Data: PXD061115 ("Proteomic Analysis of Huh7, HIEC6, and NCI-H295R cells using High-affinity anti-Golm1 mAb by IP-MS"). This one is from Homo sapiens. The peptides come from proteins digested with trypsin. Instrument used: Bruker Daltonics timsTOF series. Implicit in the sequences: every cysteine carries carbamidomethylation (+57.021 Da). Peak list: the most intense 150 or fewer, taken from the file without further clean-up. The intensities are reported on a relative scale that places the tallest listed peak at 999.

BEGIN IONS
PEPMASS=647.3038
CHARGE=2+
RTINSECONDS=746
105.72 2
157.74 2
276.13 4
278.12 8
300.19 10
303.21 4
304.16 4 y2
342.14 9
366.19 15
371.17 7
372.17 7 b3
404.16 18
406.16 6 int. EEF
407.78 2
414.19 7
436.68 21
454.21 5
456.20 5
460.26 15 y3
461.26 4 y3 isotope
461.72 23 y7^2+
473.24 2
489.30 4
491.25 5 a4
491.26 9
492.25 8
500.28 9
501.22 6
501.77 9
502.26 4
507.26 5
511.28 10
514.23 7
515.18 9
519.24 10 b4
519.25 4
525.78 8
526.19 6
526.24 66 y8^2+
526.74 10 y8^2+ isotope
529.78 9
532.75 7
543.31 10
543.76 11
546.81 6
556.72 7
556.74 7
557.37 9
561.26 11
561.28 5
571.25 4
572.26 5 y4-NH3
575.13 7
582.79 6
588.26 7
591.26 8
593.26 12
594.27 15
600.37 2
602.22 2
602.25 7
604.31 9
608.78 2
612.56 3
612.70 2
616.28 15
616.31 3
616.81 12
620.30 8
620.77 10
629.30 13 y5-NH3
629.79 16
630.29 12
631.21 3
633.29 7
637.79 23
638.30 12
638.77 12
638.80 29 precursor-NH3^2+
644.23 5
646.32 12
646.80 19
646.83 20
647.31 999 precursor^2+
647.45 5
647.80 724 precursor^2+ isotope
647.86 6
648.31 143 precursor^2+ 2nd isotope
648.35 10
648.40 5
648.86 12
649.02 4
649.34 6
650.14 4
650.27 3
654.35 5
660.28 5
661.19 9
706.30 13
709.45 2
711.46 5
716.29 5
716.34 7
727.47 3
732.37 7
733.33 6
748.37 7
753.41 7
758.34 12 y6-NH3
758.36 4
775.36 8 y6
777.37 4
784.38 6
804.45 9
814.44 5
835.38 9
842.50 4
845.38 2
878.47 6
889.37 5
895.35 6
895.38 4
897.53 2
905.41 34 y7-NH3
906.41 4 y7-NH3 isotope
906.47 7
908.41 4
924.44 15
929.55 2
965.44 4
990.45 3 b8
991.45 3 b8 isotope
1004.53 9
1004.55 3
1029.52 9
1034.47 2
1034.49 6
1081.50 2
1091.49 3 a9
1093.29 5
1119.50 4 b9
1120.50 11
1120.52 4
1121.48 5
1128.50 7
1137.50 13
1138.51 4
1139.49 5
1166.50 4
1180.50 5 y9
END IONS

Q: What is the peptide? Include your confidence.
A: LEEFEGERER
Assignment confidence: 98%

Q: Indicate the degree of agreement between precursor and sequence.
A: -5.1 ppm, based on a calculated m/z of 647.3071.

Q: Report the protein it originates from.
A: Golgin subfamily A member 3 (GOLGA3, Q08378), residues 674 to 683.

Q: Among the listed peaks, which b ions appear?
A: b3, b4, b8 and b9.